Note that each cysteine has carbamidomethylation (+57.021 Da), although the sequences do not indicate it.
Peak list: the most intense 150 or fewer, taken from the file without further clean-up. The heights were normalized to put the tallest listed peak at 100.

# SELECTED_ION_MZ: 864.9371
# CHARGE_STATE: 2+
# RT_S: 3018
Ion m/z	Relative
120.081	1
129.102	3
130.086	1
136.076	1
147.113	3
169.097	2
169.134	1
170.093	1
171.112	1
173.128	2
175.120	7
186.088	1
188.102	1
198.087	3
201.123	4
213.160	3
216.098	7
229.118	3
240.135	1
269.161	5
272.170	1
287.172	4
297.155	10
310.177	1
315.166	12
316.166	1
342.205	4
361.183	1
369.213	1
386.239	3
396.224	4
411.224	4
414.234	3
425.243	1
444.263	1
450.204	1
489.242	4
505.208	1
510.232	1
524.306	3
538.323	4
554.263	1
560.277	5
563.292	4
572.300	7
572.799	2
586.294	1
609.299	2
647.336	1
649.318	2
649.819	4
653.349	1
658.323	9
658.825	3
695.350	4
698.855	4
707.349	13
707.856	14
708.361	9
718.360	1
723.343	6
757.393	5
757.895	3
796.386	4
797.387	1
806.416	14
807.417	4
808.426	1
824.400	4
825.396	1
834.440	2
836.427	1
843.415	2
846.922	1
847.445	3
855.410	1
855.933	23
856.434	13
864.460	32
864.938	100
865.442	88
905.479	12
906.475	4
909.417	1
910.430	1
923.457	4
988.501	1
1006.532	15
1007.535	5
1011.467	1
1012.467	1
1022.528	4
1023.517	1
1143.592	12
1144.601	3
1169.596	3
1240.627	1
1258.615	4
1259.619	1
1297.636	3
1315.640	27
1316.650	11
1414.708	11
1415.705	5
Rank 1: GGTVVGDHTVVFAGAGER
Confidence in the match: confident
Mods: none; Molecular formula: C74H117N23O25; Precursor error: +0.3 ppm; Backbone bonds with an ion: 14 of 17; Protein: 4-hydroxy-tetrahydrodipicolinate reductase (dapB, A0ABX6EC83)
Identified fragments:
864.94: p^2+
865.44: p^2+ isotope
1315.64: y13
855.93: p-18^2+
1006.53: y10
806.42: y8
707.86: y14^2+
856.43: p-18^2+ isotope
707.35: y7
905.48: y9
315.17: b4
1143.59: y11
1414.71: y14
1316.65: y13 isotope
297.16: b4-18
708.36: y14^2+ isotope
658.32: y13^2+
175.12: y1
216.10: b3
572.30: y11^2+
723.34: b8
1415.71: y14 isotope
560.28: y6
1007.54: y10 isotope
757.39: y15^2+
396.22: b5-18
807.42: y8 isotope
1258.62: y12
698.86: y14-18^2+
1022.53: b11
287.17: a4
906.48: y9 isotope
563.29: y11-18^2+
489.24: y5
201.12: internal-TV
695.35: a8
923.46: b10
1144.60: y11 isotope
658.83: y13^2+ isotope
414.23: b5
198.09: b3-18
757.90: y15^2+ isotope
386.24: a5
1169.60: b12
572.80: y11^2+ isotope
173.13: internal-TV-28
120.08: imm F
361.18: y3
836.43: y17^2+
1259.62: y12 isotope
808.43: y8 2nd isotope
1240.63: b13
316.17: b4 isotope
188.10: a3
186.09: internal-GAG

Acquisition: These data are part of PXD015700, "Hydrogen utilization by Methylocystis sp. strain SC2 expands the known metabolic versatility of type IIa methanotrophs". Material from Methylocystis hydrogenophila was analysed. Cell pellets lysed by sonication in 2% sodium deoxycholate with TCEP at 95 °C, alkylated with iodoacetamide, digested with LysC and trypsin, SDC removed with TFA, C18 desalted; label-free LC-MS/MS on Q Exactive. Sample conditions: strain: SC2; material: cells. Proteins were cut into peptides with trypsin. The instrument used was Q Exactive.